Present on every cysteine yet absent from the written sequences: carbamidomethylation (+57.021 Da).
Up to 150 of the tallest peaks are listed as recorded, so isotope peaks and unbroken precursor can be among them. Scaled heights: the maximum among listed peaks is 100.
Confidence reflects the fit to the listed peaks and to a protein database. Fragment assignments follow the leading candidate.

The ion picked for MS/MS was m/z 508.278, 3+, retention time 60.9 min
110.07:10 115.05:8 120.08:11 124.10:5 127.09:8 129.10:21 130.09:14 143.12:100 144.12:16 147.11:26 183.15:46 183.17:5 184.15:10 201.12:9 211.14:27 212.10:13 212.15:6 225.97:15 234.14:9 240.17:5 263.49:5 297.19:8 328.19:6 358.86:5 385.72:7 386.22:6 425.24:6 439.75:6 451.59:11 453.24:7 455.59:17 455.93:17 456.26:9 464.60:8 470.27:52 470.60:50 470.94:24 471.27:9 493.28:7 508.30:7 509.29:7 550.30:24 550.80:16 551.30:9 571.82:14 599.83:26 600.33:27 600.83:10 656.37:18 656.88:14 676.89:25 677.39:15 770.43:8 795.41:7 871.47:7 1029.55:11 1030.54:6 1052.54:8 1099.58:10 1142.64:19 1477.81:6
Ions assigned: y1 147.11, y6 770.43, y6++ 385.72, y7 871.47, y9 1099.58, y9++ 550.30, y10++ 599.83, y11++ 656.37, y12+++ 470.27, b2 115.05, b3 212.10, y1-H2O 129.10, y1-NH3 130.09, int. PLVD 425.24, imm. H 110.07, y6++ isotope 386.22, y12+++ isotope 470.60, y12+++ 2nd isotope 470.94, y12+++ 3rd isotope 471.27, y9++ isotope 550.80, y10++ isotope 600.33, y10++ 2nd isotope 600.83
Top hit: GGPLVDLTHEMLLK (good, 90%)
Mods: none; Elemental formula: C68H115N17O20S; Monoisotopic mass: 1521.8225 Da; Matched intensity: 43%; Bond coverage: 7 of 13; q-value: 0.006; Stretches of unproven order: D6-L7, H9-L13

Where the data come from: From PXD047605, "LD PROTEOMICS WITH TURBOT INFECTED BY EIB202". Source species: Scophthalmus maximus. The sample: material: liver lipid droplets; time: 48 hours post-injection; treatment: PBS injection (control). The digesting enzyme was trypsin. Setup: Q Exactive HF, HCD.